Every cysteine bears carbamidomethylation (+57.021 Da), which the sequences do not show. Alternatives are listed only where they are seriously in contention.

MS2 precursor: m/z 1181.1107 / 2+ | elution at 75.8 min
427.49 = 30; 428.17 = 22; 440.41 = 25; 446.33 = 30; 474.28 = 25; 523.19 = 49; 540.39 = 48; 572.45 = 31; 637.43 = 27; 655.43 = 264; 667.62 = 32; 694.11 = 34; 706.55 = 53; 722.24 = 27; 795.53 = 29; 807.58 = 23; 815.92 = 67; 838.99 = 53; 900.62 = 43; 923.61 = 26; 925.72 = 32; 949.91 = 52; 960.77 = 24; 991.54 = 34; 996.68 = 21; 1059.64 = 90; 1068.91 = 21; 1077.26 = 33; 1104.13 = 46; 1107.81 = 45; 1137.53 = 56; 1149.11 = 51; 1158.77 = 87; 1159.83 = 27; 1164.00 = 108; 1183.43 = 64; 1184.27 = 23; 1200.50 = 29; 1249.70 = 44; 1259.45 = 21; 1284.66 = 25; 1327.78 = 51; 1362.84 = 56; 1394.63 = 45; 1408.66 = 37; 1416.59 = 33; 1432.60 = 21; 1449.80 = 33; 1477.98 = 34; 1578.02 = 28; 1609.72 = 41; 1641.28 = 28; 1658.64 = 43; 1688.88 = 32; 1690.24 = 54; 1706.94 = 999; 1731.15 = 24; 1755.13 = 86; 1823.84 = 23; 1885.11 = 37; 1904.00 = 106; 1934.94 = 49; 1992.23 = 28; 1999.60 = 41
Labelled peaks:
572.45 y(5)
1059.64 y(9)
1706.94 y(15)
1934.94 y(17) +LD
1992.23 y(18) +G
996.68 y(18)^2
1104.13 y(20)^2 +NT
540.39 b(6)
655.43 b(7) +D
1449.80 b(14)
1904.00 b(18)
440.41 y(4)-18
1688.88 y(15)-18
523.19 b(6)-17
637.43 b(7)-18
1137.53 b(12)-18
1284.66 b(13)-18
1432.60 b(14)-17
Matches:
#1 PGNTGLDPSQTSFFQVLNIPTK: 0.99
Calculated monoisotopic mass: 2360.2012 Da
Explained intensity: 51%
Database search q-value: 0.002
Order not fixed by the main ion series: P1-G2, N3-T4, P8-F13, Q15-L17, I19-K22

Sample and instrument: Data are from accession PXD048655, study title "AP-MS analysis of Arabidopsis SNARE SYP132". The sample under study is from Arabidopsis thaliana. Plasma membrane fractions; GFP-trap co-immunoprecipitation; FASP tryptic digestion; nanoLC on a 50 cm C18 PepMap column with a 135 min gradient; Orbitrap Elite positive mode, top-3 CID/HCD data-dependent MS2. Sample conditions: material: plasma membrane fraction, GFP-trap co-immunoprecipitate. Proteolysis was carried out with trypsin. Fragmentation by CID; spectra measured on LTQ Orbitrap Elite. Expect fragment mass errors of up to 0.5 m/z.